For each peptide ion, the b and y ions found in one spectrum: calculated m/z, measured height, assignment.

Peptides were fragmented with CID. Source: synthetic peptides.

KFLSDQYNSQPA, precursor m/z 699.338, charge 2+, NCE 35
276.171	1	b2
315.166	1	y3
360.190	1	b6++
389.255	2	b3
402.198	1	y4
476.287	2	b4
498.743	1	b8++
516.241	2	y5
542.259	2	b9++
591.314	4	b5
606.288	8	b10++
654.815	7	b11++
679.305	3	y6
719.372	3	b6
807.363	2	y7
882.436	5	b7
922.390	1	y8
996.479	6	b8
1009.422	3	y9
1083.510	5	b9
1122.506	1	y10
1211.569	100	b10
1269.575	1	y11

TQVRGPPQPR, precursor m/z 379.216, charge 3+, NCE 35
136.589	1	y2++
175.119	1	y1
230.114	12	b2
243.145	1	b4++
249.145	1	y4++
272.172	5	y2
297.672	2	y5++
320.182	7	b6++
326.182	18	y6++
329.182	1	b3
400.230	1	y3
404.233	7	y7++
432.738	2	b8++
453.767	100	y8++
485.283	1	b4
497.283	9	y4
517.796	11	y9++
542.305	2	b5
594.336	1	y5
639.357	1	b6
651.357	1	y6

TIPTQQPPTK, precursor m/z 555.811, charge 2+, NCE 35
215.139	2	b2
285.666	1	y5++
312.192	1	b3
345.213	1	y3
349.695	1	y6++
413.239	1	b4
442.266	2	y4
448.745	100	y8++
505.287	1	y9++
541.298	1	b5
570.325	1	y5
669.357	1	b6
698.383	1	y6
766.409	1	b7
799.431	1	y7
896.484	12	y8
964.510	1	b9
1009.568	1	y9

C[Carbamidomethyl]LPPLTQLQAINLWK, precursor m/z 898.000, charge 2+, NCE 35
274.122	1	b2
333.192	1	y2
371.175	1	b3
446.276	1	y3
468.228	1	b4
493.295	1	y8++
557.324	1	y9++
560.319	3	y4
581.312	1	b5
664.390	1	y11++
673.403	1	y5
682.359	1	b6
744.440	2	y6
761.443	100	y13++
810.418	2	b7
872.499	2	y7
923.502	1	b8
985.583	1	y8
1051.560	1	b9
1113.641	1	y9
1122.598	1	b10
1214.689	2	y10
1235.682	2	b11
1327.773	1	y11
1349.725	1	b12
1424.826	2	y12
1462.809	1	b13
1521.879	4	y13
1634.963	1	y14
1648.888	1	b14

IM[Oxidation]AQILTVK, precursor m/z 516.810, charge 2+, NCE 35
147.113	1	y1
230.660	1	y4++
246.181	2	y2
261.127	20	b2
287.202	1	y5++
332.164	4	b3
347.229	14	y3
351.231	1	y6++
460.222	27	b4
460.268	27	y8++
460.313	27	y4
573.307	11	b5
573.397	11	y5
686.391	6	b6
701.456	10	y6
772.493	100	y7
787.438	1	b7
886.507	4	b8
919.528	8	y8

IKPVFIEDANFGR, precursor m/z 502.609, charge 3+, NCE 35
170.123	1	b3++
175.119	2	y1
190.108	1	y3++
232.140	21	y2
242.186	30	b2
247.130	4	y4++
282.648	6	y5++
293.192	2	b5++
339.239	1	b3
340.162	18	y6++
349.734	28	b6++
379.209	42	y3
414.255	50	b7++
438.307	8	b4
461.225	28	y8++
471.768	38	b8++
493.252	85	y4
507.287	5	b9++
534.759	10	y9++
564.289	56	y5
564.308	56	b10++
584.293	1	y10++
585.376	33	b5
632.820	100	y11++
637.843	12	b11++
666.353	2	b12++
679.316	87	y6
696.867	6	y12++
698.460	36	b6
808.358	44	y7
827.503	16	b7
921.442	2	y8
942.529	7	b8
1013.567	4	b9
1068.511	2	y9
1127.609	1	b10
1167.579	1	y10

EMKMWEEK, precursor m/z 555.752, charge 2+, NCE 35
260.617	3	b4++
261.090	4	b2
276.155	87	y2
296.142	1	y4++
353.656	1	b5++
361.663	1	y5++
389.185	3	b3
405.198	14	y3
482.699	8	b7++
520.226	9	b4
591.277	81	y4
706.305	5	b5
722.318	100	y5
835.348	48	b6
850.413	35	y6
964.390	15	b7
981.453	1	y7

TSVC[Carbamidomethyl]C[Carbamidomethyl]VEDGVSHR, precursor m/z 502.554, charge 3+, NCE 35
156.593	1	y2++
175.119	1	y1
189.087	6	b2
200.109	1	y3++
249.643	1	y4++
278.154	4	y5++
288.155	1	b3
312.178	1	y2
335.667	2	y6++
399.210	9	y3
400.188	4	y7++
448.186	1	b4
449.723	2	y8++
498.278	1	y4
529.738	6	y9++
555.300	4	y5
608.217	2	b5
609.753	39	y10++
659.287	100	y11++
666.271	1	b12++
670.327	5	y6
702.803	17	y12++
707.285	4	b6
799.369	2	y7
836.328	1	b7
898.438	1	y8
951.355	1	b8
1008.376	2	b9
1058.468	1	y9
1107.445	1	b10